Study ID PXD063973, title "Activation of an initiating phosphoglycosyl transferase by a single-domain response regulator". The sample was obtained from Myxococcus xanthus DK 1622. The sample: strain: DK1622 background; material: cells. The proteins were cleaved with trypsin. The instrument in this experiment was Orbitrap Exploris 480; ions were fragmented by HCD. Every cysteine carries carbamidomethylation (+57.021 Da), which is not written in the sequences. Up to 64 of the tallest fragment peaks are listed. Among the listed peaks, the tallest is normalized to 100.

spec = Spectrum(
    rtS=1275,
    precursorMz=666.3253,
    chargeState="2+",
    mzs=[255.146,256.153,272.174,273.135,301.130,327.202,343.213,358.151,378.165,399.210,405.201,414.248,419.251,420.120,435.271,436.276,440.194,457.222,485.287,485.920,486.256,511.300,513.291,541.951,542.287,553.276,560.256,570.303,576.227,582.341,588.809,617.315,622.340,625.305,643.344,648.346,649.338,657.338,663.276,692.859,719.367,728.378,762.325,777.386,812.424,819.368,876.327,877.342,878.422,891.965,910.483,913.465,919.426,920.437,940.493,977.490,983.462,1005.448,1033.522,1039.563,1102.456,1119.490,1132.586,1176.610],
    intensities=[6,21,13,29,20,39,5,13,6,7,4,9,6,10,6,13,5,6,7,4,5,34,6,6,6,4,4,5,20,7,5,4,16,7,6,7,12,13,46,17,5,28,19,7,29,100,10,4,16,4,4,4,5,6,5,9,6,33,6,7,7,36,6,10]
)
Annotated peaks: 663.276 = y6+ | 819.368 = y8+ | 1005.448 = y9+ | 1119.490 = y10+ | 560.256 = y10++ | 327.202 = b3+ | 513.291 = b4+ | 570.303 = b5+ | 1102.456 = y10-NH3+ | 553.276 = b5-NH3+ | 485.287 = a4+ | 358.151 = internal-NWG | 420.120 = internal-SGCD | 457.222 = internal-VNWG
ID: LVNWGVSGCDPK [90%]
Modifications: only the fixed ones; Chemical formula: C58H90N16O18S; Monoisotopic mass: 1330.6340 Da; Explained intensity: 38%; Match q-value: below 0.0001; Source protein: Beta-ketothiolase (bktB, Q1D003); Organism: Myxococcus xanthus; Neutral mass: 1330.636 Da